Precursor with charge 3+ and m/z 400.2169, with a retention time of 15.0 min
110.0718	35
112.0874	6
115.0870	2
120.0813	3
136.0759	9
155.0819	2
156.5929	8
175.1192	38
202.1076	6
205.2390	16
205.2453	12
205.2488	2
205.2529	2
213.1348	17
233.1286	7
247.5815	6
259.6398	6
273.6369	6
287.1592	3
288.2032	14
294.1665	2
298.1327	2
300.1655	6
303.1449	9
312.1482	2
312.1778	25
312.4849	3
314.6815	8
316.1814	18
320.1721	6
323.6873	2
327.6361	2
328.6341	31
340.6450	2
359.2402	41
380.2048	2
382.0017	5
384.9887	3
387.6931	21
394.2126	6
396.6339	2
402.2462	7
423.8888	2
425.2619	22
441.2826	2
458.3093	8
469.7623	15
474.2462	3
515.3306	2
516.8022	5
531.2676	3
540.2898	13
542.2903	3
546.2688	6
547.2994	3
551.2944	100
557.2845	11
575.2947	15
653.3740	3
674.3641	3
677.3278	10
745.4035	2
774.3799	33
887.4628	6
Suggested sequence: PYRELDIHR - firm, 99%
Mods: none
Formula: C53H83N17O15
Calculated monoisotopic mass: 1197.6255 Da
Precursor error: +2.8 ppm
From protein: Autism susceptibility gene 2 protein (AUTS2, Q8WXX7)
Protein positions: 1078-1086
Species: Homo sapiens
Annotated peaks:
110.0718 imm H
112.0874 imm R-NH3
136.0759 imm Y
156.5929 y2 2+
175.1192 y1
213.1348 y3 2+
233.1286 a2
273.6369 b4 2+
294.1665 y2-H2O
312.1778 y2
320.1721 internal YR
387.6931 b6 2+
394.2126 precursor-H2O 3+
425.2619 y3
469.7623 y7 2+
540.2898 y4
542.2903 y8-H2O 2+
546.2688 b4
551.2944 y8 2+
653.3740 y5
774.3799 b6
887.4628 b7

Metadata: organism=Homo sapiens. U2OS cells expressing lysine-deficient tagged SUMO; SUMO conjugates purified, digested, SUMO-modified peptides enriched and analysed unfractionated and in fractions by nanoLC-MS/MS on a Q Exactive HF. Recorded for this sample: strain: U2OS; material: cells; method: Q Exactive HF; fraction: F6. MS/MS fragmentation: HCD.